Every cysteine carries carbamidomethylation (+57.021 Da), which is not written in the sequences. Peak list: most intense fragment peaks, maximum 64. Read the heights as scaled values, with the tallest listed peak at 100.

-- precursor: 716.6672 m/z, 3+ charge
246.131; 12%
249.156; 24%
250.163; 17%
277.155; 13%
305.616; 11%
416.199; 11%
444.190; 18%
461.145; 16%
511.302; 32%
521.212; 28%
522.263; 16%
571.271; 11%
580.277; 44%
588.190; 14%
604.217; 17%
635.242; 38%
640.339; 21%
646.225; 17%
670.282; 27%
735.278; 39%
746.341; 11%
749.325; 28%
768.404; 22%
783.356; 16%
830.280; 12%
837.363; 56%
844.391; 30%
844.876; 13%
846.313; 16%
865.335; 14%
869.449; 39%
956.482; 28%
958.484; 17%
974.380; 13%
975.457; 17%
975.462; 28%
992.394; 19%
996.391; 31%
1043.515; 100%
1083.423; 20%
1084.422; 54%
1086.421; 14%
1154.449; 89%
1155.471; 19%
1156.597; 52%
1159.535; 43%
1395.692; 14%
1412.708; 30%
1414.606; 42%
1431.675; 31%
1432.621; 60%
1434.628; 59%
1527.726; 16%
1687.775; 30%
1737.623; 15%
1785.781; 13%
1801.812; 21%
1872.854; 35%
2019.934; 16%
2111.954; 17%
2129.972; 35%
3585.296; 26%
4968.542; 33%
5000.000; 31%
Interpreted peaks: 511.302 is y4, 640.339 is y5 +E, 768.404 is y6 +Q, 869.449 is y7 +T, 956.482 is y8 +S, 1043.515 is y9 +S, 522.263 is y9^2, 1156.597 is y10 +L, 1412.708 is y12 +QQ, 1527.726 is y13 +D, 1687.775 is y14 +C, 844.391 is y14^2, 1801.812 is y15 +N, 1872.854 is y16 +A, 2019.934 is y17 +F, 992.394 is b8, 1395.692 is y12-17, 444.190 is b4-17, 604.217 is b5-17, 846.313 is b7-18, 974.380 is b8-18, 461.145 is int ANCD
Ranking: {"QFANCDQQLSSTQEHINK": "firm"}
Calculated mass: 2146.9702 Da
Bonds covered: 13 of 17
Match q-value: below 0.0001
Protein match: BLOC-1-related complex subunit 7 (EDS130_LOCUS25123, A0A813ZC53)
Location: 55-72
Measured neutral mass: 2146.980 Da
Order taken from the database: H15-K18
Another precursor seems to contribute: YIASCSIDGECR (2+), giving 277.155 is b2, 521.212 is y4, 749.325 is y6, 996.391 is y8, 1083.423 is y9

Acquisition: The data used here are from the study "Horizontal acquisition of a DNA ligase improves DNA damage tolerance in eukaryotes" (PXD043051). The sample material stems from Adineta vaga. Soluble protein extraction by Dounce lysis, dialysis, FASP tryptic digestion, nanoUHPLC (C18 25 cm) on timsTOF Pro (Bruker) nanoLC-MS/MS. The protein sample was treated with trypsin for digestion. Which instrument? timsTOF Pro.